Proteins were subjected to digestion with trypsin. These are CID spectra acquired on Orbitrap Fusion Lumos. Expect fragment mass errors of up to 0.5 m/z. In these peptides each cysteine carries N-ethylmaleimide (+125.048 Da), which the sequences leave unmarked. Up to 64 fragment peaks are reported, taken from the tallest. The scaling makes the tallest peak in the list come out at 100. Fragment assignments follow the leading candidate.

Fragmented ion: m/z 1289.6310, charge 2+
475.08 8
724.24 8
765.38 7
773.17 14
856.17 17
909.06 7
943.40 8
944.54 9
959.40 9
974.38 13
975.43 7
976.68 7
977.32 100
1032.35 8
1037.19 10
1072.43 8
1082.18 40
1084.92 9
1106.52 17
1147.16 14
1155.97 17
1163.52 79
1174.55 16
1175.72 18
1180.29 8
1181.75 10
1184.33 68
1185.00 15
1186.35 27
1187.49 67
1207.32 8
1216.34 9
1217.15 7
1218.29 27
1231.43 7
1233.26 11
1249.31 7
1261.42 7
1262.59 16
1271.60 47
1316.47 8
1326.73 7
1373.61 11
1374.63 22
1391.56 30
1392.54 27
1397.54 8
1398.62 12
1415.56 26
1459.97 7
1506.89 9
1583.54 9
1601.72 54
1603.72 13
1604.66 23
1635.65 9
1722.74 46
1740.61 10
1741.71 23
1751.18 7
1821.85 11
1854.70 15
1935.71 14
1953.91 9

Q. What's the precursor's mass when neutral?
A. Using (m/z − 1.00728) × 2, the mass is 2577.247 Da.

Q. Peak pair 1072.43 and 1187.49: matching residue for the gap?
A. Peak-to-peak difference 115.06; matches aspartate (D), residue mass 115.03.

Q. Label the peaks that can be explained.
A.
- y(8), 977.32
- y(10), 1163.52
- b(11), 1187.49
- b(15), 1601.72
- y(15), 1722.74
- y(12), 1391.56
- y(12)+i, 1392.54
- b(13), 1415.56
- y(12)-NH3, 1374.63
- y(9), 1106.52
- b(8), 856.17
- y(11), 1262.59
- y(17), 1935.71
- b(13)-NH3, 1398.62
- y(16), 1821.85
- y(12)-H2O, 1373.61
- b(15)-H2O, 1583.54
- y(14), 1635.65
- y(8)-H2O or y(17)-H2O²⁺, 959.40
- b(9), 943.40
- b(13)-H2O, 1397.54
- b(10), 1072.43
- b(12), 1316.47
- y(6), 765.38

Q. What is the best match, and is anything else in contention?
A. PVLYVANVSEDEVGEPDNIEYVK, 99%